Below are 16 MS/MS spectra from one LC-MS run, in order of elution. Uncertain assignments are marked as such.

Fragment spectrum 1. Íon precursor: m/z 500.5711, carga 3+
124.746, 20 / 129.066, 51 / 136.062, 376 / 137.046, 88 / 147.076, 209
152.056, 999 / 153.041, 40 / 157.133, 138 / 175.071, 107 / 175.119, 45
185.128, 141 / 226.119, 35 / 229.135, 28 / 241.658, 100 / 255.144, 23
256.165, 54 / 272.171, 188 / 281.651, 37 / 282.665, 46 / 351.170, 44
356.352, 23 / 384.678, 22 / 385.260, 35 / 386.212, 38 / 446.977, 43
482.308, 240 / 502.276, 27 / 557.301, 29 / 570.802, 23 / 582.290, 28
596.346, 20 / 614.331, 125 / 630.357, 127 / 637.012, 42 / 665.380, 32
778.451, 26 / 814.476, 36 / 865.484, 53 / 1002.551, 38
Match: SSPQHSLS(ph)NPLPR
Estimated confidence: 90%
Other possibilities: SSPQHS(ph)LSNPLPR, probability 5%
Fragment ions, assuming the first: 147.076: a2, 175.071: b2, 175.119: y1, 241.658: y4²⁺, 255.144: y2-NH3, 272.171: y2, 385.260: y3, 482.308: y4, 596.346: y5, 614.331: y11-H3PO4²⁺, 665.380: y6-H3PO4, 778.451: y7-H3PO4, 865.484: y8-H3PO4, 1002.551: y9-H3PO4

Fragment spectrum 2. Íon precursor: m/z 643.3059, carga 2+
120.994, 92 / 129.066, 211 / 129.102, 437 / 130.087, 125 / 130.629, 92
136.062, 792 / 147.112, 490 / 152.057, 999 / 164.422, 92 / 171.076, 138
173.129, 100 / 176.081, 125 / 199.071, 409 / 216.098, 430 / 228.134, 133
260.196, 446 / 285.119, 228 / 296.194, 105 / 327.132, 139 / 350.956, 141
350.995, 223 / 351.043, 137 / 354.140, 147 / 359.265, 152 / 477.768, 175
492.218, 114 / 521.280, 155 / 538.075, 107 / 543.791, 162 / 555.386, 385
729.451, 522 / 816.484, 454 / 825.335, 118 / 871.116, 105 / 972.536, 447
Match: TNS(ph)SSSSPVVLK
Estimated confidence: 90%
Other possibilities: TNSS(ph)SSSPVVLK, probability 10%
Fragment ions, assuming the first: 129.102: y1-H2O, 130.087: y1-NH3, 147.112: y1, 199.071: b2-NH3, 216.098: b2, 260.196: y2, 285.119: b3-H3PO4, 296.194: internal PVV, 359.265: y3, 543.791: y11-H3PO4²⁺, 555.386: y5, 729.451: y7, 816.484: y8, 972.536: y10-H3PO4

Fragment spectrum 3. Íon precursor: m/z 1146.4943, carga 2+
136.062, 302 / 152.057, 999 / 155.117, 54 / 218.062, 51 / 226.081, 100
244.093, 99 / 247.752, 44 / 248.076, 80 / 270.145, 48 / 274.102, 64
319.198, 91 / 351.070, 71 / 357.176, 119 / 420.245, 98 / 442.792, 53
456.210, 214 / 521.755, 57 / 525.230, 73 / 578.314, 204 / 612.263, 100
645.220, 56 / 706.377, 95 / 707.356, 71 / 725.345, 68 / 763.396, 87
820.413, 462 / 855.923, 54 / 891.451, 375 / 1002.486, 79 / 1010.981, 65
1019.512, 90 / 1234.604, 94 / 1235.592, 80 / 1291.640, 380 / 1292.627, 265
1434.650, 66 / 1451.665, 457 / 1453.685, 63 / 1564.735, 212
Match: SSSIS(ph)GEIC(cam)GSQQAGGGAGTTTAK
Estimated confidence: 35%
Other possibilities: SSS(ph)ISGEIC(cam)GSQQAGGGAGTTTAK, probability 25%; SS(ph)SISGEIC(cam)GSQQAGGGAGTTTAK, probability 20%; S(ph)SSISGEIC(cam)GSQQAGGGAGTTTAK, probability 15%
Fragment ions, assuming the first: 244.093: b3-H2O, 319.198: y3, 357.176: b4-H2O, 420.245: y4, 578.314: y6, 706.377: y8, 763.396: y9, 820.413: y10, 891.451: y11, 1002.486: y12-NH3, 1019.512: y12, 1234.604: y14, 1291.640: y15, 1434.650: y16-NH3, 1451.665: y16, 1564.735: y17

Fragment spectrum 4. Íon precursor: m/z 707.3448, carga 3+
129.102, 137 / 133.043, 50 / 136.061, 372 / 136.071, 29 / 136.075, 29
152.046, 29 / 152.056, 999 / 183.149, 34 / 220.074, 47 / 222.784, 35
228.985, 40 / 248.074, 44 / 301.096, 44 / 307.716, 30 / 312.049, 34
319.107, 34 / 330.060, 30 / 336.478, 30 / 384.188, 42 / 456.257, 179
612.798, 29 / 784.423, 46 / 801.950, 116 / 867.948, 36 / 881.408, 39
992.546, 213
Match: C(cam)SATPSAQVKPIVSAS(ph)PPSR
Estimated confidence: 65%
Other possibilities: C(cam)SATPSAQVKPIVS(ph)ASPPSR, probability 25%
Fragment ions, assuming the first: 133.043: a1, 220.074: a2, 248.074: b2, 301.096: b3-H2O, 319.107: b3, 384.188: internal PSAQ, 456.257: y4, 801.950: y16-H3PO4²⁺, 881.408: b17²⁺, 992.546: y10-H3PO4

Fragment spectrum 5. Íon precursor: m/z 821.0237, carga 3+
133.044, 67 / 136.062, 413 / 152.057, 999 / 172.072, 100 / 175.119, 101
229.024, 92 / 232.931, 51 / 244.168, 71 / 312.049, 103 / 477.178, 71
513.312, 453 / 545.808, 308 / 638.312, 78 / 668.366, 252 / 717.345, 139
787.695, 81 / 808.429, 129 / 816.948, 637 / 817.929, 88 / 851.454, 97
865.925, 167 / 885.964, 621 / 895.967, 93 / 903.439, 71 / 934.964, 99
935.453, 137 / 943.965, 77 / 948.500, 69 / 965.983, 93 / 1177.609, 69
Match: TSQC(cam)SS(ph)PSLSASPGS(ph)PTRPQIR
Estimated confidence: 65%
Other possibilities: TSQC(cam)S(ph)SPSLSASPGS(ph)PTRPQIR, probability 10%; TSQC(cam)SS(ph)PSLSASPGSPT(ph)RPQIR, probability 5%; other, probability 20%
Fragment ions, assuming the first: 133.044: imm. C(cam), 175.119: y1, 477.178: b4, 513.312: y4, 545.808: y10-H3PO4²⁺, 638.312: y11²⁺, 668.366: y13-H3PO4²⁺, 717.345: y13²⁺, 816.948: y16-H3PO4²⁺, 865.925: y16²⁺, 943.965: y18-H3PO4²⁺

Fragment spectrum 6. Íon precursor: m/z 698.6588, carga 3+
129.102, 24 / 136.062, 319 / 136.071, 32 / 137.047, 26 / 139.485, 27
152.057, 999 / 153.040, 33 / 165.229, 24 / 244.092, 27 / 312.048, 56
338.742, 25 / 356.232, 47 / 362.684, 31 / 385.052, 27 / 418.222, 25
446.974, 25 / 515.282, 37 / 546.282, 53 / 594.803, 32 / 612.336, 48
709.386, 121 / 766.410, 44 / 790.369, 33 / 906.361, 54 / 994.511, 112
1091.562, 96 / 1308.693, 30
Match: VPASETS(ph)PGPPPMGPPPPSSK
Estimated confidence: 70%
Other possibilities: VPASET(ph)SPGPPPMGPPPPSSK, probability 10%; VPAS(ph)ETSPGPPPMGPPPPSSK, probability 10%
Fragment ions, assuming the first: 129.102: y1-H2O, 515.282: y5, 546.282: y11²⁺, 594.803: y12²⁺, 612.336: y6, 709.386: y7, 766.410: y8, 906.361: b9, 994.511: y10, 1091.562: y11

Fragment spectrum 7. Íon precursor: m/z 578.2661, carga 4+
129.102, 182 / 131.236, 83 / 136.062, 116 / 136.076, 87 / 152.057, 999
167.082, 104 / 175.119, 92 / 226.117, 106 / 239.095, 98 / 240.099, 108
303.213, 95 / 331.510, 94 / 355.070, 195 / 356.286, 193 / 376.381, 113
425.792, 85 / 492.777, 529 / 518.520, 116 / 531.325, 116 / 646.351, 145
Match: TS(ph)PLKDNPS(ph)PEPQLDDIKR
Estimated confidence: 75%
Other possibilities: T(ph)SPLKDNPS(ph)PEPQLDDIKR, probability 10%; T(ph)S(ph)PLKDNPSPEPQLDDIKR, probability 5%
Fragment ions, assuming the first: 175.119: y1, 303.213: y2, 492.777: y8²⁺, 531.325: y4, 646.351: y5

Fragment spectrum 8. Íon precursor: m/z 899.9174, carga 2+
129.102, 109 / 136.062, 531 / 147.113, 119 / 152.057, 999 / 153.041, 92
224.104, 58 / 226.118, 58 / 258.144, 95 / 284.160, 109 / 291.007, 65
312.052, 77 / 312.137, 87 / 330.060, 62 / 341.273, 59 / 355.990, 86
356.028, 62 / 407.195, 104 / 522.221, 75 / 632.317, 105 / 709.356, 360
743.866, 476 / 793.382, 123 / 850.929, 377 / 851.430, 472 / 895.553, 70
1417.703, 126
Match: TLS(ph)PGKENVSALDMEK
Estimated confidence: 90%
Fragment ions: 129.102: y1-H2O, 147.113: y1, 258.144: y2-H2O, 284.160: b3-H3PO4, 407.195: y3, 522.221: y4, 632.317: y11²⁺, 709.356: y13²⁺, 743.866: y14-H3PO4²⁺, 793.382: y7, 850.929: p-H3PO4²⁺, 851.430: p-H3PO4²⁺+i, 1417.703: y13

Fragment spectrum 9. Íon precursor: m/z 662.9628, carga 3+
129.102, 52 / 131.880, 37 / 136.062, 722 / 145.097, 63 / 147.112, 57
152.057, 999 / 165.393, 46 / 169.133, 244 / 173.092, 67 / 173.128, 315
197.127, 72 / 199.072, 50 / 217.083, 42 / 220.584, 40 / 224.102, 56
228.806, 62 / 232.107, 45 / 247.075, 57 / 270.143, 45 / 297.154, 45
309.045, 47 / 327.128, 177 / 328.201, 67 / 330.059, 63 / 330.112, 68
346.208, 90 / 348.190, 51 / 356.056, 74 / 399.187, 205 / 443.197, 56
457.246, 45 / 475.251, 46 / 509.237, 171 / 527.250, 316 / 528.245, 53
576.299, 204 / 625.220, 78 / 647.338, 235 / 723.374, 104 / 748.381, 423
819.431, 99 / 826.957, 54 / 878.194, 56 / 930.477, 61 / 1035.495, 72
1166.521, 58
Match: S(ph)LSEQPVMDTATATEQAK
Estimated confidence: 60%
Other possibilities: SLS(ph)EQPVMDTATATEQAK, probability 40%
Fragment ions, assuming the first: 129.102: y1-H2O, 147.112: y1, 270.143: b3-H3PO4, 328.201: y3-H2O, 346.208: y3, 399.187: b4-H3PO4, 443.197: internal PVMD, 457.246: y4-H2O, 475.251: y4, 509.237: y10-H2O²⁺, 527.250: b5-H3PO4, 576.299: y5, 625.220: b5, 647.338: y6, 723.374: b7-H3PO4, 748.381: y7, 819.431: y8, 1035.495: y10, 1166.521: y11

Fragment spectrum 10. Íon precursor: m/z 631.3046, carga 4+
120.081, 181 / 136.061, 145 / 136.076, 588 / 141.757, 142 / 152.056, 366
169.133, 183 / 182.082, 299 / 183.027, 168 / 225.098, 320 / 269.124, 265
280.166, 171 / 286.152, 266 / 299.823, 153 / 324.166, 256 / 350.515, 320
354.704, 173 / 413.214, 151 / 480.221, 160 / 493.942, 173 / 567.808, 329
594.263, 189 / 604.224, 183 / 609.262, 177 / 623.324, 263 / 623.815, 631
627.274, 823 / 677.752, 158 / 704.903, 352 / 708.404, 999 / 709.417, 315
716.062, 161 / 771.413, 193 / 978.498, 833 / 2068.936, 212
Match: SHVSSEPYEPIS(ph)PPQVPVVHEK
Estimated confidence: 85%
Other possibilities: other, probability 15%
Fragment ions: 136.076: imm. Y, 225.098: b2, 324.166: b3, 354.704: y6²⁺, 413.214: y3, 480.221: b5-H2O, 609.262: b6-H2O, 627.274: b6, 704.903: y13-H3PO4²⁺, 708.404: y6

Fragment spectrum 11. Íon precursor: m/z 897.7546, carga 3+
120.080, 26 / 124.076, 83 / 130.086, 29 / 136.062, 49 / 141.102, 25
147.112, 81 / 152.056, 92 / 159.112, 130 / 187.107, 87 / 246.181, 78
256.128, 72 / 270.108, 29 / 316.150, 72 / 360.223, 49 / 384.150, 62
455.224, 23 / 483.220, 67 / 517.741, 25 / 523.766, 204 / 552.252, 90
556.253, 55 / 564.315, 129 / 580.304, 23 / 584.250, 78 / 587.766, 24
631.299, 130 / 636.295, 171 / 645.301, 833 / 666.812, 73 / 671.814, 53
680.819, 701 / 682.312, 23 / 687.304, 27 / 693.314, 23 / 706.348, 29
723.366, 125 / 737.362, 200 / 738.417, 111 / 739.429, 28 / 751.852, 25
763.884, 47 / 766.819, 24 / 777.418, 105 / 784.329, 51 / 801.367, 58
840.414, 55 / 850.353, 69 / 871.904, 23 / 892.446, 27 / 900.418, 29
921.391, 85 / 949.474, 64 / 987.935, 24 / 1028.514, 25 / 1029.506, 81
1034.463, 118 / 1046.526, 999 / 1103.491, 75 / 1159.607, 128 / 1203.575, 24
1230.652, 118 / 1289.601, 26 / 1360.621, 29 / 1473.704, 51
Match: LC(cam)GPRPGPGGGNGGPAGGGHGNPPGGGGSGPK
Estimated confidence: 60%
Other possibilities: other, probability 40%
Fragment ions: 130.086: y1-NH3, 147.112: y1, 552.252: b12-NH3²⁺, 636.295: y16-H2O²⁺, 645.301: y16²⁺, 671.814: y17-H2O²⁺, 680.819: y17²⁺, 693.314: b16-NH3²⁺, 871.904: y22²⁺, 892.446: b9, 900.418: y23²⁺, 949.474: b10, 1103.491: b12-NH3, 1289.601: y16, 1360.621: y17

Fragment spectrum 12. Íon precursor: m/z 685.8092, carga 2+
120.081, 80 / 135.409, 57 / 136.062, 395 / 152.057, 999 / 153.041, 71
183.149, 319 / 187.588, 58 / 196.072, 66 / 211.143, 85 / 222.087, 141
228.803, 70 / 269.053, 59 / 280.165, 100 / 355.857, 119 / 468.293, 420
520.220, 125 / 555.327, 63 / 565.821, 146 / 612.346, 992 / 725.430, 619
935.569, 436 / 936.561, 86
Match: S(ph)TS(ph)PIIGSPPVR
Estimated confidence: 70%
Other possibilities: ST(ph)S(ph)PIIGSPPVR, probability 20%
Fragment ions, assuming the first: 183.149: internal PI-CO, 211.143: internal PI, 269.053: b2, 468.293: y4, 555.327: y5, 612.346: y6, 725.430: y7, 935.569: y9

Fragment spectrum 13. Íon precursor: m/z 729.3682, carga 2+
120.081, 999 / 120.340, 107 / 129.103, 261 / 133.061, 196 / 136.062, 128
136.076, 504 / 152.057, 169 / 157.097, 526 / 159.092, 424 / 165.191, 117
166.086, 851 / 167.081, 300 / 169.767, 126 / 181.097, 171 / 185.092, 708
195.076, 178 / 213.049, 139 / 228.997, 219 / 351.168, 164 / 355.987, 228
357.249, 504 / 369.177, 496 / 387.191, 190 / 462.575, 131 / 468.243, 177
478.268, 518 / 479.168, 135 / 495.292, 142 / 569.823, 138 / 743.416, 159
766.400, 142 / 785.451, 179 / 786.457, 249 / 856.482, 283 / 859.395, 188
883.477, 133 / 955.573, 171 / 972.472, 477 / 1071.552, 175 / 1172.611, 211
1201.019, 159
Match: SPTTVLFTSS(ph)PIK
Estimated confidence: 55%
Other possibilities: SPTTVLFTS(ph)SPIK, probability 25%; SPTTVLFT(ph)SSPIK, probability 20%
Fragment ions, assuming the first: 120.081: imm. F, 129.103: y1-H2O, 157.097: a2, 167.081: b2-H2O, 185.092: b2, 357.249: y3, 369.177: b4-H2O, 387.191: b4, 468.243: b5-H2O, 859.395: y7, 972.472: y8, 1071.552: y9, 1172.611: y10

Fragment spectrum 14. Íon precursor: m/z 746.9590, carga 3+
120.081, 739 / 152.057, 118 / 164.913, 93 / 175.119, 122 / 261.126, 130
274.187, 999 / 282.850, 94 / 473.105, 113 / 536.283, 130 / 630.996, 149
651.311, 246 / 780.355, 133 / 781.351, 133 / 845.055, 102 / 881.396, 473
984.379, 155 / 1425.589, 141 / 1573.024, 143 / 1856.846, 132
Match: T(ph)PEELDDSDFETEDFDVR
Estimated confidence: 70%
Other possibilities: TPEELDDS(ph)DFETEDFDVR, probability 20%
Fragment ions, assuming the first: 120.081: imm. F, 175.119: y1, 274.187: y2, 536.283: y4, 651.311: y5, 780.355: y6, 881.396: y7, 984.379: b9-H3PO4

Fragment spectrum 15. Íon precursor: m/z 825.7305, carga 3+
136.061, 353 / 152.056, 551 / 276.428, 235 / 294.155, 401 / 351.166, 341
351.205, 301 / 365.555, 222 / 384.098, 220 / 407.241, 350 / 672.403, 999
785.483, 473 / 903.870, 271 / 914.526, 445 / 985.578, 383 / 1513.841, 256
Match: VHGLPTTS(ph)PSGMNMAELAQQVVK
Estimated confidence: 60%
Other possibilities: VHGLPTTSPS(ph)GMNMAELAQQVVK, probability 10%; VHGLPTT(ph)SPSGMNMAELAQQVVK, probability 10%; VHGLPT(ph)TSPSGMNMAELAQQVVK, probability 5%
Fragment ions, assuming the first: 294.155: b3, 407.241: b4, 672.403: y6, 785.483: y7, 914.526: y8, 985.578: y9

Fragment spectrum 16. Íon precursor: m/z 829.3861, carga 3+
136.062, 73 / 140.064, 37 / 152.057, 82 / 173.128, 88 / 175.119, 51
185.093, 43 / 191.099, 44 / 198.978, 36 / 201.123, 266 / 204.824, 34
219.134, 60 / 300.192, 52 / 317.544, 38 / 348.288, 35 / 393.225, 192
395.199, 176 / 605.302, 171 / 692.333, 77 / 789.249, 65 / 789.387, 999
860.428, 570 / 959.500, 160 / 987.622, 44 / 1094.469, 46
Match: SLVQDS(ph)LSTNSSDLVAPSPDAFR
Estimated confidence: 20%
Other possibilities: SLVQDSLSTNSS(ph)DLVAPSPDAFR, probability 20%; SLVQDSLSTNS(ph)SDLVAPSPDAFR, probability 20%; SLVQDSLS(ph)TNSSDLVAPSPDAFR, probability 20%; other, probability 20%
Fragment ions, assuming the first: 173.128: a2, 175.119: y1, 185.093: internal PS, 201.123: b2, 300.192: b3, 393.225: y3, 395.199: y7²⁺, 605.302: y5, 692.333: y6, 789.387: y7, 860.428: y8, 959.500: y9

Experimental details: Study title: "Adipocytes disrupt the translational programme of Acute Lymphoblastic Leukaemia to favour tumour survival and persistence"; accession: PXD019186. This sample is of Homo sapiens origin. The study asks how bone marrow adipocytes change the signalling of acute lymphoblastic leukaemia cells. Nalm-6 cells were co-cultured with 3T3-L1 adipocytes or pre-adipocytes for 24 or 72 h, then profiled by label-free phosphoproteomics. There were two biological replicates per condition, each injected twice. Recorded for this sample: strain: Nalm-6; material: leukaemia cells isolated from co-culture; health: acute lymphoblastic leukaemia; medium: RPMI 1640 with 10% FBS; extract: phosphopeptides (TiO2 enrichment). Proteolysis: trypsin. Setup: Q Exactive, HCD.